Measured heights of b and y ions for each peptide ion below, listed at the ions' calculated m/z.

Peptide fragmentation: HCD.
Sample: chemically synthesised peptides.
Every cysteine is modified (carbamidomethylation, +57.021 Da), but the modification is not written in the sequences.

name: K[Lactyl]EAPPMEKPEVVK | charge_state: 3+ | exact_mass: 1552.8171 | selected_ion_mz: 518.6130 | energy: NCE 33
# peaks
147.113/264 y1
173.128/252 y3^2+
201.105/17 b3^2+
246.181/101 y2
249.632/17 b4^2+
286.176/33 y5^2+
298.158/17 b5^2+
330.166/272 b2
345.250/75 y3
350.224/27 y6^2+
401.203/329 b3
474.292/19 y4
480.265/13 y8^2+
492.247/10 b8^2+
498.256/96 b4
528.792/237 y9^2+
571.345/457 y5
577.318/1000 y10^2+
595.309/75 b5
605.295/41 b10^2+
612.836/206 y11^2+
654.829/22 b11^2+
677.358/29 y12^2+
699.440/105 y6
726.349/63 b6
828.483/147 y7
855.392/88 b7
959.523/105 y8
1056.576/427 y9
1153.629/24 y10

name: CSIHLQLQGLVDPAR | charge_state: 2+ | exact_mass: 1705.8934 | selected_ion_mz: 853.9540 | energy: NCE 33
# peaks
175.119/308 y1
248.070/63 b2
343.209/1000 y3
361.154/46 b3
458.236/45 y4
498.213/227 b4
611.297/138 b5
673.881/170 y12^2+
727.410/127 y7
739.356/135 b6
852.440/67 b7
855.468/116 y8
968.552/210 y9
980.498/46 b8
1096.611/294 y10
1209.695/324 y11
1346.754/106 y12
1364.699/78 b12

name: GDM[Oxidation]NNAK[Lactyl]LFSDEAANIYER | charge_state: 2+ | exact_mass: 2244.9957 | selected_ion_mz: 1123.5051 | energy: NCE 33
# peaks
175.119/406 y1
304.162/97 y2
320.091/110 b3
467.225/396 y3
619.214/185 b6
694.352/156 y5
765.389/183 y6
819.330/137 b7
836.426/190 y7
965.469/523 y8
1080.496/258 y9
1167.528/792 y10
1314.596/1000 y11
1427.680/792 y12
1627.796/300 y13
1698.833/198 y14

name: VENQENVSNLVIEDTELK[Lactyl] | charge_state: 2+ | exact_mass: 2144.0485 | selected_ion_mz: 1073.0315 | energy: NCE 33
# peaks
229.118/464 b2
343.161/359 b3
461.261/121 y3
471.220/240 b4
562.308/440 y4
600.262/225 b5
677.335/525 y5
714.305/127 b6
806.378/717 y6
813.374/122 b7
919.462/963 y7
1018.530/521 y8
1127.533/110 b10
1131.614/272 y9
1245.657/277 y10
1332.689/1000 y11
1431.758/175 y12
1545.801/238 y13
1674.843/122 y14

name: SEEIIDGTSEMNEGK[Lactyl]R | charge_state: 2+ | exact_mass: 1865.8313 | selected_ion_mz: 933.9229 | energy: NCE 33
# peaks
175.119/148 y1
217.082/649 b2
346.124/1000 b3
375.235/24 y2
432.257/160 y3
459.209/266 b4
561.299/62 y4
572.293/35 b5
675.342/112 y5
806.383/174 y6
935.425/138 y7
1022.457/327 y8
1123.505/129 y9
1180.526/640 y10
1295.553/911 y11
1408.637/517 y12
1521.721/54 y13

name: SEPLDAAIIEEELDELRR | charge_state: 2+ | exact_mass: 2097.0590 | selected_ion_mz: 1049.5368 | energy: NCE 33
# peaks
175.119/760 y1
217.082/94 b2
314.135/88 b3
444.304/124 y3
573.347/514 y4
613.283/88 b6
651.338/69 y10^2+
684.320/170 b7
688.374/85 y5
707.880/73 y11^2+
778.918/1000 y13^2+
797.404/128 b8
801.458/141 y6
910.488/114 b9
930.500/77 y7
941.499/718 y16^2+
1059.543/84 y8
1188.585/107 y9
1301.670/299 y10
1414.754/113 y11

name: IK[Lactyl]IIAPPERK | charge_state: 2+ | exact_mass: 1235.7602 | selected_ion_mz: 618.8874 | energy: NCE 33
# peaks
147.113/312 y1
303.214/50 y2
313.685/21 y5^2+
314.207/1000 b2
349.203/10 y6^2+
427.292/458 b3
432.257/10 y3
462.287/18 y8^2+
529.309/42 y4
540.376/72 b4
562.345/86 y9^2+
611.413/32 b5
626.362/765 y5
697.399/576 y6
810.483/792 y7
923.567/972 y8
1123.683/53 y9

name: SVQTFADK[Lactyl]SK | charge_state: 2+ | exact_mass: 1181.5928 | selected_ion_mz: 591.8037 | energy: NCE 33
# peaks
147.113/103 y1
187.108/455 b2
234.145/242 y2
310.666/7 y5^2+
315.166/173 b3
384.200/52 y6^2+
416.214/74 b4
434.261/516 y3
498.753/11 y8^2+
549.288/594 y4
620.325/899 y5
767.393/779 y6
868.441/1000 y7
996.500/335 y8

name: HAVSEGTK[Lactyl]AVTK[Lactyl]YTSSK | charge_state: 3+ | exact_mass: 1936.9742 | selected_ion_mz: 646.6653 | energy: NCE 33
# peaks
147.113/78 y1
209.103/211 b2
234.145/116 y2
262.627/4 b5^2+
308.172/148 b3
321.177/207 y3
341.661/8 b7^2+
393.206/43 y6^2+
395.204/65 b4
422.225/305 y4
441.719/113 b8^2+
443.729/141 y7^2+
477.238/83 b9^2+
493.264/43 y8^2+
524.246/116 b5
526.772/8 b10^2+
528.782/5 y9^2+
577.296/31 b11^2+
581.268/126 b6
585.288/475 y5
628.840/15 y10^2+
682.315/250 b7
785.404/375 y6
882.432/261 b8
886.452/1000 y7
896.442/15 b16^2+
953.469/417 b9
985.520/609 y8
1052.537/104 b10
1056.557/575 y9
1153.585/50 b11
1256.673/68 y10
1353.701/17 b12

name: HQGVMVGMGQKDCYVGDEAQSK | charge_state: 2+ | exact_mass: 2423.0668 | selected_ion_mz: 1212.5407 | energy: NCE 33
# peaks
147.113/117 y1
234.145/547 y2
266.125/875 b2
323.146/165 b3
362.203/202 y3
422.215/515 b4
433.241/516 y4
562.283/615 y5
677.310/193 y6
734.332/1000 y7
833.400/477 y8
996.463/205 y9
1051.471/141 y19^2+

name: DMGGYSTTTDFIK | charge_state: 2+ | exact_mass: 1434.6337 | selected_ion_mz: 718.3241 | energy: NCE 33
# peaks
147.113/306 y1
247.075/491 b2
260.197/184 y2
304.096/239 b3
361.118/290 b4
407.265/279 y3
522.292/158 y4
524.181/51 b5
623.340/224 y5
724.388/318 y6
825.435/376 y7
912.467/1000 y8
1075.531/265 y9
1132.552/254 y10
1189.573/816 y11

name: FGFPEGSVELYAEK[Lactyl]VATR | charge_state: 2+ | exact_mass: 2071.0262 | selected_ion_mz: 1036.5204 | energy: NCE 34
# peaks
175.119/1000 y1
205.097/301 b2
276.167/235 y2
347.204/533 y3
352.166/146 b3
446.272/291 y4
646.388/440 y5
775.431/390 y6
846.468/812 y7
1009.531/708 y8
1122.615/682 y9
1251.658/661 y10
1350.726/215 y11
1494.780/362 y13

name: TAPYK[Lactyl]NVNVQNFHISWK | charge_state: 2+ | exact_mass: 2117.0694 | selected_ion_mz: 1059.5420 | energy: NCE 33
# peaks
147.113/262 y1
173.092/73 b2
270.145/241 b3
333.192/371 y2
420.224/1000 y3
530.272/119 y8^2+
533.308/371 y4
670.367/561 y5
817.436/299 y6
846.436/96 b7
931.478/272 y7
973.500/158 y15^2+
1059.537/444 y8
1059.547/444 b9
1158.605/296 y9
1272.648/926 y10
1371.717/306 y11
1485.760/589 y12
1585.776/127 b13
1685.876/208 y13